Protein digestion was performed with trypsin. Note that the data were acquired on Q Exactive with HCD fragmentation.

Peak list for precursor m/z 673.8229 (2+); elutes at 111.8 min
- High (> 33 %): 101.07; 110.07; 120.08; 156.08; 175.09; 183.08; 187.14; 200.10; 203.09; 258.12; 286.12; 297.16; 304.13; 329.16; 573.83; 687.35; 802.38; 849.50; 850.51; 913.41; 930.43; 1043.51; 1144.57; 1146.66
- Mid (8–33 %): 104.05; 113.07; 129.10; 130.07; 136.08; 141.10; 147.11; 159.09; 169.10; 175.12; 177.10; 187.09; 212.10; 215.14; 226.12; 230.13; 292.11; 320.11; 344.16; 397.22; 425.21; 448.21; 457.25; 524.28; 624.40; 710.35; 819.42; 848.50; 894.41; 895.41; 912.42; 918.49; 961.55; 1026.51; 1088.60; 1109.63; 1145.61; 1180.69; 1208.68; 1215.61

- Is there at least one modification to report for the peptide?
  Negative.

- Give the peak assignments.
  175.12 is y1 +R, 425.21 is y3 +SY, 524.28 is y4 +V, 687.35 is y5 +Y, 802.38 is y6 +D, 930.43 is y7 +Q, 1043.51 is y8 +L, 1144.57 is y9 +T, 1215.61 is y10 +A, 203.09 is b2 +MA, 304.13 is b3 +T, 912.42 is y7-H2O, 286.12 is b3-H2O, 175.09 is a2, 101.07 is immonium Q, 104.05 is immonium M, 136.08 is immonium Y

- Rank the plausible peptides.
    MATLQDYVSYR (99%)

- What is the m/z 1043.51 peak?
  The peak at m/z 1043.51 belongs to y8, i.e. the last 8 residues (LQDYVSYR), charge 1+.

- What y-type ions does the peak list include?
  y1, y3, y4, y5, y6, y7, y8, y9 and y10.

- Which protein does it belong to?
  Caspase-8 (CASP8, A0A8V0ZVJ3, Gallus gallus), residues 436 to 446.

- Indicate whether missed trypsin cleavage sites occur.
  Missed cleavages: none.